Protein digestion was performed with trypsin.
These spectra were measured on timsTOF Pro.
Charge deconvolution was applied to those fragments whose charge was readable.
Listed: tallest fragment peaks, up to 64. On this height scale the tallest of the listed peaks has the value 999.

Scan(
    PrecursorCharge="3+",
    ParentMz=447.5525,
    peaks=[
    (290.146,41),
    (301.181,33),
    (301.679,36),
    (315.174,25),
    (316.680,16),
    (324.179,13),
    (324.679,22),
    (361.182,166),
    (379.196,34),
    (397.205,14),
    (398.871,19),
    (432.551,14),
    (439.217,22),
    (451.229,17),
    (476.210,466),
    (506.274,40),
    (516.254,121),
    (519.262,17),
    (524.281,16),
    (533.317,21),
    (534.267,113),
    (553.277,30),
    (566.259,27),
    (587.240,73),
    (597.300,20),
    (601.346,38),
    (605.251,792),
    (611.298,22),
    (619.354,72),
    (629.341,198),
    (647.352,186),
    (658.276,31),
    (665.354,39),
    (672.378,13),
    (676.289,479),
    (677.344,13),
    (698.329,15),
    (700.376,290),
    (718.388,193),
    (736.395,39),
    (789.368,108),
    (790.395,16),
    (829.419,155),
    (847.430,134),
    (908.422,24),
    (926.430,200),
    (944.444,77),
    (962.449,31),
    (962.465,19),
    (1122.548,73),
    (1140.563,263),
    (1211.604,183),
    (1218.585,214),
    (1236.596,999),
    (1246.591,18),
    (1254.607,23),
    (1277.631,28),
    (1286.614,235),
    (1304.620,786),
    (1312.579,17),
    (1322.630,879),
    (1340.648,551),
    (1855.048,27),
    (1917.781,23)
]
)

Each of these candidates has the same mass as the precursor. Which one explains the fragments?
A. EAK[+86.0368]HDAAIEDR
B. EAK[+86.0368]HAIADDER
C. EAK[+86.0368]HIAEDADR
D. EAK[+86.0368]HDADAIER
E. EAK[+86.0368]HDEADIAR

Answer: C (EAK[+86.0368]HIAEDADR).

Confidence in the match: 90%
Peak assignments: 605.251 -> y5, 1340.648 -> prec, 676.289 -> y6, 476.210 -> y4, 1140.563 -> y9, 926.430 -> y8, 718.388 -> b6-H2O, 647.352 -> b5-H2O, 1211.604 -> y10, 361.182 -> y3, 847.430 -> b7-H2O, 534.267 -> b4-H2O, 789.368 -> y7, 587.240 -> y5-H2O, 1122.548 -> y9-H2O, 290.146 -> y2, 736.395 -> b6, 665.354 -> b5, 658.276 -> y6-H2O, 908.422 -> y8-H2O, 597.300 -> y10-H2O 2+, 962.465 -> b8-H2O, 451.229 -> HIAE internal, 397.205 -> b3-H2O, 324.179 -> b5-H2O 2+